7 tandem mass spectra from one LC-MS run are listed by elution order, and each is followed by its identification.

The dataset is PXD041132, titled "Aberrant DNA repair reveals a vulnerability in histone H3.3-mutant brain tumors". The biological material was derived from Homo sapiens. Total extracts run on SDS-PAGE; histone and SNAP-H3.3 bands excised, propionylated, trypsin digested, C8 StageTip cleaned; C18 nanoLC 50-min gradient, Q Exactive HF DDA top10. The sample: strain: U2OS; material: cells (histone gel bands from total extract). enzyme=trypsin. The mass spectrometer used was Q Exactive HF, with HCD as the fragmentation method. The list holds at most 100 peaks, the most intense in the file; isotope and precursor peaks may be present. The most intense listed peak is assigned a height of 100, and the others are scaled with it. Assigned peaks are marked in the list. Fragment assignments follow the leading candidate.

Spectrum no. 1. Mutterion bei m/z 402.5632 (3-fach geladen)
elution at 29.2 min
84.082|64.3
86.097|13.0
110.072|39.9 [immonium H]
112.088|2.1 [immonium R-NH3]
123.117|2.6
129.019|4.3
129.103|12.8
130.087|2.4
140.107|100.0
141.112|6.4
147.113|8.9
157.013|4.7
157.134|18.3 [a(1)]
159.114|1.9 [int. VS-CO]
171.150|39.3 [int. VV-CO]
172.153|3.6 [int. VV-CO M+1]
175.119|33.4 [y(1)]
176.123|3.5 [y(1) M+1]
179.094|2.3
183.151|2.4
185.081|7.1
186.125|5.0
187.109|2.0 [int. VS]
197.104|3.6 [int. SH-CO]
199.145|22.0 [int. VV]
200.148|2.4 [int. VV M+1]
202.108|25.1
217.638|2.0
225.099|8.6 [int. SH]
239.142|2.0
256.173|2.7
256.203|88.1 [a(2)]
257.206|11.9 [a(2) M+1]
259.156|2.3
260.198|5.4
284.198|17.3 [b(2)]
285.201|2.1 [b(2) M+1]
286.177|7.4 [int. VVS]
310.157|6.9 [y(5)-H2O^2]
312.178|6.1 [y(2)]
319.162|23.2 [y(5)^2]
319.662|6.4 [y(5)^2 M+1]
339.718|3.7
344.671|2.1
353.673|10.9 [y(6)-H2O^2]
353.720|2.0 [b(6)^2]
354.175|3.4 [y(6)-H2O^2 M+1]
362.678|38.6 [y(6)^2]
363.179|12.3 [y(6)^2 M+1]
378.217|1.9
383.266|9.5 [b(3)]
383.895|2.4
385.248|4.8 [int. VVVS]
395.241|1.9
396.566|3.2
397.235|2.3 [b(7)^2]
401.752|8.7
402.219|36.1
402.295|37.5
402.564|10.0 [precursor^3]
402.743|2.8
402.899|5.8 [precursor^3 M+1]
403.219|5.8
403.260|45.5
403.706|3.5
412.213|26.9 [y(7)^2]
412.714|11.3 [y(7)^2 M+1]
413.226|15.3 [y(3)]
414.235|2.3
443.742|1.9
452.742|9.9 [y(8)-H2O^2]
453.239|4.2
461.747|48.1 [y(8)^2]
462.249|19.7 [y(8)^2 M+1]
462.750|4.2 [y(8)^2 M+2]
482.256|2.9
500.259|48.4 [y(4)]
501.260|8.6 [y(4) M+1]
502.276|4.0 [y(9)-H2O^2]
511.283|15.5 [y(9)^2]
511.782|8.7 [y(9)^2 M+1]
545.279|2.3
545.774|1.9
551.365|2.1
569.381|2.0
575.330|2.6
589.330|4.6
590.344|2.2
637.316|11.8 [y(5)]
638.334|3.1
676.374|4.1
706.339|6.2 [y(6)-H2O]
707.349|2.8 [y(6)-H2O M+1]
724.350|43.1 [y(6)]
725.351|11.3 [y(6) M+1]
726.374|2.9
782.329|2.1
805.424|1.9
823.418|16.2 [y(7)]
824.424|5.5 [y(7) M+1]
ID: K[Propionyl]VVVSHSTHR (0.90)
Organism: Homo sapiens
Residues whose order the peaks leave open: none

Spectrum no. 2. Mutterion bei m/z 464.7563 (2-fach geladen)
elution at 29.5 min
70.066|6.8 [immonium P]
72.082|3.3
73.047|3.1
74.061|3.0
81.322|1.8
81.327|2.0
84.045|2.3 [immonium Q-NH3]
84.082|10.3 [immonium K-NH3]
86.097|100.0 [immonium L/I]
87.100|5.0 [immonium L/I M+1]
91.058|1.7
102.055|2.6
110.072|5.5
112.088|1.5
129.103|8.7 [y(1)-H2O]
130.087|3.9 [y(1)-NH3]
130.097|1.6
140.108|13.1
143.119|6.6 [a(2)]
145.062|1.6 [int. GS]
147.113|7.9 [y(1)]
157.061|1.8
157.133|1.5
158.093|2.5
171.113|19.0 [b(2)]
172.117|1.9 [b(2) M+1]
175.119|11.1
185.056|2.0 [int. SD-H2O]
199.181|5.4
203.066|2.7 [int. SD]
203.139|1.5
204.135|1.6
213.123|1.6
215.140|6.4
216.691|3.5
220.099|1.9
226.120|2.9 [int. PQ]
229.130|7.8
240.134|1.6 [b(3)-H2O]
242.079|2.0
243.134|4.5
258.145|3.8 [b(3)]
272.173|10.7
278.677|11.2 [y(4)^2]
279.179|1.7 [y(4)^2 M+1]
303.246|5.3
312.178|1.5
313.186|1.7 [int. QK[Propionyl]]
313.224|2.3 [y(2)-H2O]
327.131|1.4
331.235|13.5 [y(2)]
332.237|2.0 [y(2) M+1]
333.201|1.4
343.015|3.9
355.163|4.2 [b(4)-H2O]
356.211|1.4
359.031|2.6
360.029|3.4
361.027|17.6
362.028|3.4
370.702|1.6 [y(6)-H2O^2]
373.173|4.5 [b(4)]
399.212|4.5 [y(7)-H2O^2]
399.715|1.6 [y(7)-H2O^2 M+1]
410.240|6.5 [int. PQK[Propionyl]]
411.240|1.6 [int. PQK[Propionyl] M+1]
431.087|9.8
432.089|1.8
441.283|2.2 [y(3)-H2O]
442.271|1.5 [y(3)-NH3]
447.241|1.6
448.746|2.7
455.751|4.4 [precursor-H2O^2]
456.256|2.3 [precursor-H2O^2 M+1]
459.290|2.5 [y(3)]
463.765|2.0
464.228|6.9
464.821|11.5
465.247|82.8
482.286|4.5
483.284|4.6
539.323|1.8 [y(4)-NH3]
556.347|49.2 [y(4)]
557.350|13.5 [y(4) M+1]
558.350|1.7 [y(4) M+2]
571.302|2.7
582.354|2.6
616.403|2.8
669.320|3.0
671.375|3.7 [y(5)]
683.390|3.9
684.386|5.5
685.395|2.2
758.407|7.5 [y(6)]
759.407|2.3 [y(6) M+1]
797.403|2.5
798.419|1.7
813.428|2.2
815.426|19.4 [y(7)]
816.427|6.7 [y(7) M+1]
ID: LGSDPQK[Propionyl]K (0.90)
Organism: Homo sapiens
Residues whose order the peaks leave open: none

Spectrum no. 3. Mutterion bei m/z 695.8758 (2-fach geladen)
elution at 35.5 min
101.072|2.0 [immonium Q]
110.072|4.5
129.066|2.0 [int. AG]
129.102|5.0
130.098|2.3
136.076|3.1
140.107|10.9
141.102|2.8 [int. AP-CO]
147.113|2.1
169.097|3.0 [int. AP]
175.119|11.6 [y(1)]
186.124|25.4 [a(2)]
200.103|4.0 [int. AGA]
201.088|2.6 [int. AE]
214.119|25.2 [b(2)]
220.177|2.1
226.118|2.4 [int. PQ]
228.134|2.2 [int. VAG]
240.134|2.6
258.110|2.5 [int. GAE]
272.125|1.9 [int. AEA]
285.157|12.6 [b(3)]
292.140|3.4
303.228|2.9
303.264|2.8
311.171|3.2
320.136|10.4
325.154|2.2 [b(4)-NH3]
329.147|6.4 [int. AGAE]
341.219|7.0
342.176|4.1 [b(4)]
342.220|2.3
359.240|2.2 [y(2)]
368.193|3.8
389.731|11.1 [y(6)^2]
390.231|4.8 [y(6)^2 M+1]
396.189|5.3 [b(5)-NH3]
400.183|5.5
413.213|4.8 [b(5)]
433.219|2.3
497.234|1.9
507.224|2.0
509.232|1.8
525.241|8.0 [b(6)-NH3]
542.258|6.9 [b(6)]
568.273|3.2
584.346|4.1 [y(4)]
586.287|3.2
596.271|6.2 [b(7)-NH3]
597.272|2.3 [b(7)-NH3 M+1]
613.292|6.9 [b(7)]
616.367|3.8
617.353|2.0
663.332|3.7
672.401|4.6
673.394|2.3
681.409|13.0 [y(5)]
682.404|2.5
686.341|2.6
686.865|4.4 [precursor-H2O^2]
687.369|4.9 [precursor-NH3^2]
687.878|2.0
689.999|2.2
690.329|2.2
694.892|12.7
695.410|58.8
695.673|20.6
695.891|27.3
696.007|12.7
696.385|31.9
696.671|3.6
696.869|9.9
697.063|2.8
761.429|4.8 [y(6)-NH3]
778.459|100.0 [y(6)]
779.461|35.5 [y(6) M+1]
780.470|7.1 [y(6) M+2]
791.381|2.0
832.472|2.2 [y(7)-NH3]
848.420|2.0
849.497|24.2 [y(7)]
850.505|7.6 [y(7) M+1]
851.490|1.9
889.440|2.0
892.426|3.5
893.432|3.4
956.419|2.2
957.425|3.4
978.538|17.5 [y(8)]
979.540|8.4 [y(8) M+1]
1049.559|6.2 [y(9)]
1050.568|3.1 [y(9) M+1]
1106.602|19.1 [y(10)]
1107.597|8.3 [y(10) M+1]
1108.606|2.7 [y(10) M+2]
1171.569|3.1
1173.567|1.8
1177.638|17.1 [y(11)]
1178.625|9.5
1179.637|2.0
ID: NVAGAEAPPPQK[Propionyl]R (0.90)
Organism: Homo sapiens
Residues whose order the peaks leave open: N1-V2, P10-Q11

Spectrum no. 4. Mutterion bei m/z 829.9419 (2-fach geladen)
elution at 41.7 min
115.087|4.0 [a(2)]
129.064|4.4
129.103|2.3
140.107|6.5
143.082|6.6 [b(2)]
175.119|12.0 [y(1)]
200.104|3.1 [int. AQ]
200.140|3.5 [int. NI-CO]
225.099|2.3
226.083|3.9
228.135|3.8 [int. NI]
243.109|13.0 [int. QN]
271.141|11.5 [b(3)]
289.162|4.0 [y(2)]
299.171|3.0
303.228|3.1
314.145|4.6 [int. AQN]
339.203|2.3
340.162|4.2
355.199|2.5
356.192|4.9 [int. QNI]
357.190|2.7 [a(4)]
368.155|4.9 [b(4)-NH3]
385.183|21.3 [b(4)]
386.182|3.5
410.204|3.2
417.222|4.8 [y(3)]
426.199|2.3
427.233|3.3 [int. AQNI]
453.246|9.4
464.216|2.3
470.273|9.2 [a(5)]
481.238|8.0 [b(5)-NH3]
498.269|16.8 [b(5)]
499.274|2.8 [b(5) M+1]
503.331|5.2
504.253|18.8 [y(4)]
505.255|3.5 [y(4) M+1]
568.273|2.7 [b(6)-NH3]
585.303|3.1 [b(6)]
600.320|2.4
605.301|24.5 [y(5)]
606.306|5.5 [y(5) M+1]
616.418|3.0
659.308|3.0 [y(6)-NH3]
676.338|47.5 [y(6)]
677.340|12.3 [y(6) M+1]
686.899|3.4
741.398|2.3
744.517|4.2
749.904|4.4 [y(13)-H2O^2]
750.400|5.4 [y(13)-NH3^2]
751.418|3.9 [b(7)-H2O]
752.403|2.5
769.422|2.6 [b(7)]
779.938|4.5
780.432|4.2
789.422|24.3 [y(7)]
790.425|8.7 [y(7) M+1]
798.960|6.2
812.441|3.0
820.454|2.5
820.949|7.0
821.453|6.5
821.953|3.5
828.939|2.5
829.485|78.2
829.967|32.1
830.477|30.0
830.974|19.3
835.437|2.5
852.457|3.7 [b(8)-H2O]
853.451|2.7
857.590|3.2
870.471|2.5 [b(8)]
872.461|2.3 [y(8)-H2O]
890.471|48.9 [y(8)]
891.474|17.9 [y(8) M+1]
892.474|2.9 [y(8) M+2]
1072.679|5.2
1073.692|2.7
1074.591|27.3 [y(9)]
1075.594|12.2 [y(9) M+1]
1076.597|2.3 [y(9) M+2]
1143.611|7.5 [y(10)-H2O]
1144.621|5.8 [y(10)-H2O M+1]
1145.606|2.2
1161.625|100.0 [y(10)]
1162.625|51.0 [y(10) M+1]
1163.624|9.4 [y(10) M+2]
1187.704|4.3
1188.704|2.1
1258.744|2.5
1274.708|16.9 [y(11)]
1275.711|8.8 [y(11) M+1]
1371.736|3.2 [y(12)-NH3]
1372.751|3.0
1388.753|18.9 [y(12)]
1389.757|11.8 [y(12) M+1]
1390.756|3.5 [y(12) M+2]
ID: AAQNISK[Propionyl]TIATSQNR (0.90)
Organism: Homo sapiens
Residues whose order the peaks leave open: none

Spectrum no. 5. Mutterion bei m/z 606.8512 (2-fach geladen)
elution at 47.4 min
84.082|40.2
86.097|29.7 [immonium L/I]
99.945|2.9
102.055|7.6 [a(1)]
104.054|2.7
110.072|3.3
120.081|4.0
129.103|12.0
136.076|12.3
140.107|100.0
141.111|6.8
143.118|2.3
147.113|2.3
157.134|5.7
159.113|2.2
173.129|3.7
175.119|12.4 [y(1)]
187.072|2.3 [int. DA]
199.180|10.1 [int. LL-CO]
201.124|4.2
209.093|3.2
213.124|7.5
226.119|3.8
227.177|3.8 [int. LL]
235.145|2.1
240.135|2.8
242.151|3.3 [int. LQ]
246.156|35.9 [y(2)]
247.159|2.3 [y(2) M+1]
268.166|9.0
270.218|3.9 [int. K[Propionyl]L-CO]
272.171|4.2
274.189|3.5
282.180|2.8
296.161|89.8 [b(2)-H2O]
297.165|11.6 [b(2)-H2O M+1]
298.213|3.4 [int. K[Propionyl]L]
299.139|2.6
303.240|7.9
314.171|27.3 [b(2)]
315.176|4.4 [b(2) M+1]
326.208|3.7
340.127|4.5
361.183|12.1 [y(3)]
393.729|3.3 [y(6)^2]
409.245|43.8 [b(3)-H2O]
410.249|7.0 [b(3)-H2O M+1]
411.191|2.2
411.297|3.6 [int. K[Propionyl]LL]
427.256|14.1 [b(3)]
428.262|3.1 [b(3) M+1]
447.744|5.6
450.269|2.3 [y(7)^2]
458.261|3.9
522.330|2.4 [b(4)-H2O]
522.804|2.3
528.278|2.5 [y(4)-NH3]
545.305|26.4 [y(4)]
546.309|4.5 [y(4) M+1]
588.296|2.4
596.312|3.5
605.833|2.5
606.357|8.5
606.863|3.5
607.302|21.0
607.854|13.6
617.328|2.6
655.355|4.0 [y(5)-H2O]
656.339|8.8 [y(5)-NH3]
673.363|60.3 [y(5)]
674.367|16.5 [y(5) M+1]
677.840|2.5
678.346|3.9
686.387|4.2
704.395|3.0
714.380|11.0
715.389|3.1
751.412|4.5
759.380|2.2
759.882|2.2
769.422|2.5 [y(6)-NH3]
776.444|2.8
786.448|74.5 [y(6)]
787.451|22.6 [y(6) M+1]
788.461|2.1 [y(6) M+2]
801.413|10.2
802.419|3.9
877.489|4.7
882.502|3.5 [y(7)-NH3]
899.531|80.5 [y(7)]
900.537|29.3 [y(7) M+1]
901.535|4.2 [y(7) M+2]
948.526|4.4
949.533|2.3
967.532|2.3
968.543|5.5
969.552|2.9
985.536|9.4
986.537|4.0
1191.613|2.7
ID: EK[Propionyl]LLQK[Propionyl]DAR (0.90)
Organism: Homo sapiens
Residues whose order the peaks leave open: E1-K2

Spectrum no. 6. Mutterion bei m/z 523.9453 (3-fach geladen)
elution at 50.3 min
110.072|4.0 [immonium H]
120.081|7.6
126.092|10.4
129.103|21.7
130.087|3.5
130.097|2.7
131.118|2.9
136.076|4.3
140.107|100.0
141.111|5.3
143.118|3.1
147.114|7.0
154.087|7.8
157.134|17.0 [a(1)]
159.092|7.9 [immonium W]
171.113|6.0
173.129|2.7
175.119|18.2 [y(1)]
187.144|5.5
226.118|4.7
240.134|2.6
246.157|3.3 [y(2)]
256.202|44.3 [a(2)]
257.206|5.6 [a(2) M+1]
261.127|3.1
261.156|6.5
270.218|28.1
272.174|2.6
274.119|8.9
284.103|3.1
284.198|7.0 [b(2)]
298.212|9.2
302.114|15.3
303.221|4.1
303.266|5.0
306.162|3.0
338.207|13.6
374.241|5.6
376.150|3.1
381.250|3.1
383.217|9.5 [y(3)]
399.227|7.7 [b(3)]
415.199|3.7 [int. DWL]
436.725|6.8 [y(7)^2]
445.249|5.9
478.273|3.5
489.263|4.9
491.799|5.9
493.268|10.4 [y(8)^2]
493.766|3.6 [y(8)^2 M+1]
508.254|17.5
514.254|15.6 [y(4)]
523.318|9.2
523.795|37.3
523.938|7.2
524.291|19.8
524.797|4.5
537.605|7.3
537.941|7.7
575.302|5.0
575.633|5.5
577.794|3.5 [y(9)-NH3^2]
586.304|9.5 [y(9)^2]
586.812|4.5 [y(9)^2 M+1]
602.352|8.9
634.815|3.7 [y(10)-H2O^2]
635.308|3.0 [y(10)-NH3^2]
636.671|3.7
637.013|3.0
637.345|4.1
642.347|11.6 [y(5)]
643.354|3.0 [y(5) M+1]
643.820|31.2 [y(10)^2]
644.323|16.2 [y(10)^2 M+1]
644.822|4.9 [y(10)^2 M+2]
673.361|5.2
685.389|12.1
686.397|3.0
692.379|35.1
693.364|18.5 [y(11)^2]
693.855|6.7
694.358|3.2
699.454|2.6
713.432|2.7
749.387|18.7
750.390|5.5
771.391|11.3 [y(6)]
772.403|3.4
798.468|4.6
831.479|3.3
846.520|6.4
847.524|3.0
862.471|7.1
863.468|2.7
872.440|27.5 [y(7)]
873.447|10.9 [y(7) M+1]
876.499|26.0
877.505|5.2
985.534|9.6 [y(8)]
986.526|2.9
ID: K[Propionyl]VDWLTEKMHAR (0.90)
Residues whose order the peaks leave open: none

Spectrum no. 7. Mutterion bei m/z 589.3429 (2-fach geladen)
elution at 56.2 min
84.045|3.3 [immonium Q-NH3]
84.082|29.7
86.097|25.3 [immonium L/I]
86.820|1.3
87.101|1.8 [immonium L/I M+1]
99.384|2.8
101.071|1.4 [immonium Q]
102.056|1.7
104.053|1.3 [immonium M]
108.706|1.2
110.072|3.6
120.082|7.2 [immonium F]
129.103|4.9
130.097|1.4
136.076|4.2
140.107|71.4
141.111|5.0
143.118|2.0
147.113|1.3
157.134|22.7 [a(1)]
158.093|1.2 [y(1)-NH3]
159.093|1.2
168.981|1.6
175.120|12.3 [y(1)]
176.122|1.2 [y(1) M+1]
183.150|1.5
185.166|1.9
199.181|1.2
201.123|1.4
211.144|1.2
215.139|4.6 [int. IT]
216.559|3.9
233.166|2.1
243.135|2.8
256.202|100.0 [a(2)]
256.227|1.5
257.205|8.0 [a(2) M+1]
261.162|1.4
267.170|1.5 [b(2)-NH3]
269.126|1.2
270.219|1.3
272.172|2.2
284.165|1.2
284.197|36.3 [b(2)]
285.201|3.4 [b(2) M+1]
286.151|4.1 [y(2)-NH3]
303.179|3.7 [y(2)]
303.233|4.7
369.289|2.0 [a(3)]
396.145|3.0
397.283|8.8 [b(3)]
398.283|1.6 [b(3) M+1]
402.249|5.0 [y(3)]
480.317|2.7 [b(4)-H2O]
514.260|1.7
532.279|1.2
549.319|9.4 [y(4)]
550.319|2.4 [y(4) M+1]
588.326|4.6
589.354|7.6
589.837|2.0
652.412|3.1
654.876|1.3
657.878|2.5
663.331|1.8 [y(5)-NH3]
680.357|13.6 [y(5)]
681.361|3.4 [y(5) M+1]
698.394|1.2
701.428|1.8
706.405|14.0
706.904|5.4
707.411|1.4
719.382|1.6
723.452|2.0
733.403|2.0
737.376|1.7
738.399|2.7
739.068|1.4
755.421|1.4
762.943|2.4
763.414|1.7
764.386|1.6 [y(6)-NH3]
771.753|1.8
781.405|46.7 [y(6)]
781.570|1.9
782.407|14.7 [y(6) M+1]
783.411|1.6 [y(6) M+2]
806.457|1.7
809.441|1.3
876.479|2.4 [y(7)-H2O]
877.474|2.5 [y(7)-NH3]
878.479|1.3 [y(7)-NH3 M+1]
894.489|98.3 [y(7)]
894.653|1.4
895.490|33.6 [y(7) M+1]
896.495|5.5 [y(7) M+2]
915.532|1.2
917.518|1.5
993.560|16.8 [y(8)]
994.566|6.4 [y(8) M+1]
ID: K[Propionyl]VITMFVQR (0.90)
Organism: Homo sapiens
Residues whose order the peaks leave open: none